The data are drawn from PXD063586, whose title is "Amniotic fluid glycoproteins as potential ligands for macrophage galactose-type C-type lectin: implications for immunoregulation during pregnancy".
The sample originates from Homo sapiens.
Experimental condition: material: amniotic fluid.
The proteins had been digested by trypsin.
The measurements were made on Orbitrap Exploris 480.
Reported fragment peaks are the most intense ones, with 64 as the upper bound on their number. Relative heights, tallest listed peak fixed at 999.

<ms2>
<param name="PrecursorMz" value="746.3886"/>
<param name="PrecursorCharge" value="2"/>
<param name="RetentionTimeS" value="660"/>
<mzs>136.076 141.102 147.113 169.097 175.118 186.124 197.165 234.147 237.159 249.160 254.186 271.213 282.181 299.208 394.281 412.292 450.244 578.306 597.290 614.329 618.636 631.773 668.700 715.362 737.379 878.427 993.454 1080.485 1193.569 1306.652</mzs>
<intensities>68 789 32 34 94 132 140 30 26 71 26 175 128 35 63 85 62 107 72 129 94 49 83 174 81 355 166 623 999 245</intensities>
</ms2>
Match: K[Carbamidomethyl]IISDYHQQFR
Estimated confidence: 0.50
Lower-ranked matches: [Carbamidomethyl]-KIISDYHQQFR (0.40)
From protein: Apolipoprotein B-100 (APOB, P04114)
Residues: 4486-4496
Species: Homo sapiens
Neutral mass: 1490.763 Da
Fragment ions, taking the likeliest candidate:
y1	175.12
y3	450.24
y4	578.31
y5	715.36
y6	878.43
y7	993.45
y8	1080.49
y9	1193.57
y9^2	597.29
y10	1306.65
b2	299.21
b3	412.29
b2-NH3	282.18
b3-H2O	394.28
a2	271.21
p-H2O^2	737.38
immonium Y	136.08